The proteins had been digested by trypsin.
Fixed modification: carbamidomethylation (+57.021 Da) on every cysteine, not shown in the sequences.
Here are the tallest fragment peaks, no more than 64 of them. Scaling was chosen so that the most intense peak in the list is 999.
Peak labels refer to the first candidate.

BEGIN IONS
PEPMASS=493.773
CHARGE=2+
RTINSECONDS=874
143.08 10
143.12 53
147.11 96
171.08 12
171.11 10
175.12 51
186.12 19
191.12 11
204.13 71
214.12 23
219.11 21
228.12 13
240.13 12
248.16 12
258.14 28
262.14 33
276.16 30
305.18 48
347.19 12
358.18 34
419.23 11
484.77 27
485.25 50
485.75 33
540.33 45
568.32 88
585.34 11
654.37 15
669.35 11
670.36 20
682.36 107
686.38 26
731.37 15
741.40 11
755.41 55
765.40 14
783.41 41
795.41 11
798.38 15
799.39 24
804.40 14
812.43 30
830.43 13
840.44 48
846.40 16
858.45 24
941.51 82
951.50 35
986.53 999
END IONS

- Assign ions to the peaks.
  147.11 [y1] | 186.12 [y2-H2O] | 204.13 [y2] | 228.12 [b5 2+] | 258.14 [y5-NH3 2+] | 305.18 [y3] | 358.18 [b4] | 419.23 [y4] | 484.77 [precursor-H2O 2+] | 540.33 [a6] | 568.32 [b6] | 654.37 [a7] | 682.36 [b7] | 755.41 [a8] | 765.40 [b8-H2O] | 783.41 [b8] | 812.43 [y9-H2O] | 840.44 [b9] | 986.53 [precursor]

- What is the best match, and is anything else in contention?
  RGGSPLNTGK
Assignment confidence: 0.99
Other contenders: none close

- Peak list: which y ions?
  y1, y2, y3 and y4.

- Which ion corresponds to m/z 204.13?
  m/z 204.13 is labelled y2, which refers to the last 2 residues (GK), charge 1+.